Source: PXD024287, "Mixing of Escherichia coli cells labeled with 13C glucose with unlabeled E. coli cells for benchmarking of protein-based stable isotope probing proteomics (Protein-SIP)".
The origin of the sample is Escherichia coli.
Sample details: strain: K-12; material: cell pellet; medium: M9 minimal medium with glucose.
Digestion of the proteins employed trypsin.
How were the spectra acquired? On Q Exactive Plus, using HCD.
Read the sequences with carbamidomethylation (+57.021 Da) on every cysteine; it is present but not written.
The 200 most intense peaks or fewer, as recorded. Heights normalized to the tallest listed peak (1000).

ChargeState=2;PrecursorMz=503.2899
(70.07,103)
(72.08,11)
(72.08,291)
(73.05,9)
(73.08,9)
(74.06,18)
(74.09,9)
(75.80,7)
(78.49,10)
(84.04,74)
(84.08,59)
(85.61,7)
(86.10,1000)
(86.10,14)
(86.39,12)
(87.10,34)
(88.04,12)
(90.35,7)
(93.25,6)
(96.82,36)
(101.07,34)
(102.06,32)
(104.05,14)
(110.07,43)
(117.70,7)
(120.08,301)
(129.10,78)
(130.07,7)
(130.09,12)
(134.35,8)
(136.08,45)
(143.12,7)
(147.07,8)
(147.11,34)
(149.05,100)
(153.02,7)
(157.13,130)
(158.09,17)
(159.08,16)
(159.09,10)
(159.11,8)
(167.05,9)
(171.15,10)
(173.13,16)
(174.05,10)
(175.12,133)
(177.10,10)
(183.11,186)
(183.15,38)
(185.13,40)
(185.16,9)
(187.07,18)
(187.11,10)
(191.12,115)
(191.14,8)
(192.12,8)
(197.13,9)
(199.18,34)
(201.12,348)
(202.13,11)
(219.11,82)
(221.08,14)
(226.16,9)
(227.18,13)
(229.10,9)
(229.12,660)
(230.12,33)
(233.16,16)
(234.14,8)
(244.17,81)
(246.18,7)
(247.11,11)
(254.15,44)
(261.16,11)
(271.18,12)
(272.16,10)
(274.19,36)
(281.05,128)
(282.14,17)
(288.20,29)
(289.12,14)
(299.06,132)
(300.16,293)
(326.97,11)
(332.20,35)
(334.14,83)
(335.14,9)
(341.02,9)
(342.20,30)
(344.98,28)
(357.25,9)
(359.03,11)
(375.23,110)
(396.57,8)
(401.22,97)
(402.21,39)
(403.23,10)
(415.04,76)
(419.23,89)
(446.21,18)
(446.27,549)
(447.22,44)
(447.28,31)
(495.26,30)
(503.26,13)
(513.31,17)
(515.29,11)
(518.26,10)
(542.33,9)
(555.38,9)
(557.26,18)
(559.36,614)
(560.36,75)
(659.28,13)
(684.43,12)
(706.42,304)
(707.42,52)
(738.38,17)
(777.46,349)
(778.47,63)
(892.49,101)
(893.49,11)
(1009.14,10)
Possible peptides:
#1 LDAFLASIR (99%)
Formula: C46H76N12O13; Backbone bonds with an ion: 8 of 8; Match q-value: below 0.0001; Species: Escherichia coli; Neutral mass: 1004.565 Da; Residues the ladder does not order: none
Marked peaks: 175.12 [y1]; 288.20 [y2]; 375.23 [y3]; 446.27 [y4]; 559.36 [y5]; 706.42 [y6]; 777.46 [y7]; 892.49 [y8]; 229.12 [b2]; 300.16 [b3]; 447.22 [b4]; 158.09 [y1-NH3]; 271.18 [y2-NH3]; 542.33 [y5-NH3]; 282.14 [b3-H2O]; 201.12 [a2]; 272.16 [a3]; 419.23 [a4]; 157.13 [internal-LA-CO]; 159.08 [internal-AS]; 185.13 [internal-LA]; 187.07 [internal-DA]; 191.12 [internal-AF-CO]; 219.11 [internal-AF]; 233.16 [internal-FL-CO]; 261.16 [internal-FL]; 332.20 [internal-AFL]; 334.14 [internal-DAF]; 86.10 [imm L/I]; 88.04 [imm D]; 120.08 [imm F]; 87.10 [imm L/I isotope]; 192.12 [internal-AF-CO isotope]; 202.13 [a2 isotope]; 230.12 [b2 isotope]; 335.14 [internal-DAF isotope]; 447.28 [y4 isotope]; 560.36 [y5 isotope]; 707.42 [y6 isotope]; 778.47 [y7 isotope]; 893.49 [y8 isotope]